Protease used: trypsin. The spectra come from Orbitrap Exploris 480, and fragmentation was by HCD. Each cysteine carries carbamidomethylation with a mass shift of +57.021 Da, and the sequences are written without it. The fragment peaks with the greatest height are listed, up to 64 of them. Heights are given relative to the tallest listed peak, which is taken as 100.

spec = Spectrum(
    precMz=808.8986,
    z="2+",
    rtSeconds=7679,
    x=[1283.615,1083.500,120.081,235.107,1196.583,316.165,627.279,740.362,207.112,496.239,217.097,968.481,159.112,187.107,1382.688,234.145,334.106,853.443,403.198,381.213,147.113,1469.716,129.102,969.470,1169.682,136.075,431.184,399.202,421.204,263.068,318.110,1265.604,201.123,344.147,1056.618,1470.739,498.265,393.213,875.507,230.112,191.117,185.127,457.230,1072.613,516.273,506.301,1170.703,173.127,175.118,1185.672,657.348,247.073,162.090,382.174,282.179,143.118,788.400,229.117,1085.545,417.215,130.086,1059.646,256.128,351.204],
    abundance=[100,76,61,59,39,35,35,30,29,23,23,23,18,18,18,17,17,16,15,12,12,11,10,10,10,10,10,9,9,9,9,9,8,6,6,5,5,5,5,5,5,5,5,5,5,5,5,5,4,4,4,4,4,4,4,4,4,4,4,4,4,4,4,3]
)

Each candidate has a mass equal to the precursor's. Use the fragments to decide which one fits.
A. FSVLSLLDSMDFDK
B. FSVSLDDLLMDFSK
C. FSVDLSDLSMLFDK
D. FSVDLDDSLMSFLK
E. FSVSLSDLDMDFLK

B, FSVSLDDLLMDFSK. b and y ions matched to peaks: 6 for A, 15 for B, 8 for C, 5 for D and 8 for E.

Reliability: 99%
Assignments:
147.113  y1
234.145  y2
381.213  y3
496.239  y4
627.279  y5
740.362  y6
853.443  y7
968.481  y8
1083.500  y9
1196.583  y10
1283.615  y11
1382.688  y12
1469.716  y13
235.107  b2
421.204  b4
129.102  y1-H2O
130.086  y1-NH3
1265.604  y11-H2O
217.097  b2-H2O
316.165  b3-H2O
403.198  b4-H2O
207.112  a2
393.213  a4
159.112  int SV-CO
173.127  int SL-CO
187.107  int SV
201.123  int SL
229.117  int LD
247.073  int MD
344.147  int LDD
457.230  int LDDL
120.081  imm(F)